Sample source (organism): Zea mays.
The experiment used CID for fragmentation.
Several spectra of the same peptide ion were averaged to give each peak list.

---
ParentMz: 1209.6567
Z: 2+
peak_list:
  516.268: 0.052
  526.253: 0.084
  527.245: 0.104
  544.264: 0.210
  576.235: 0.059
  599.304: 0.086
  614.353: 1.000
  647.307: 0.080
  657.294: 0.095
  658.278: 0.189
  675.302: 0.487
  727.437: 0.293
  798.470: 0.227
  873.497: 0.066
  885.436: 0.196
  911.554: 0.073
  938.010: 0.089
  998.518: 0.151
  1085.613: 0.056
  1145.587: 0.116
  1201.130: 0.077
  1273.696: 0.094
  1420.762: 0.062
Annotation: [(614.35, "y6"), (727.44, "y7"), (798.47, "y8"), (911.55, "y9"), (1085.61, "y11"), (1273.70, "y13"), (1420.76, "y14"), (938.01, "y18^2"), (544.26, "b6"), (675.30, "b7"), (885.44, "b9"), (998.52, "b10"), (1145.59, "b11"), (526.25, "b6-18"), (657.29, "b7-18"), (658.28, "b7-17"), (516.27, "a6"), (647.31, "a7"), (1201.13, "prec-17^2")]
Matches:
- VNSSGVMPIIFSTSSLALPGTLAR 0.90
Protein: Preprotein translocase subunit SECY, chloroplastic (SECY, O63066); Protein positions: 382-405; Stretches of unproven order: V1-V6, P8-I9, S12-T13, P19-R24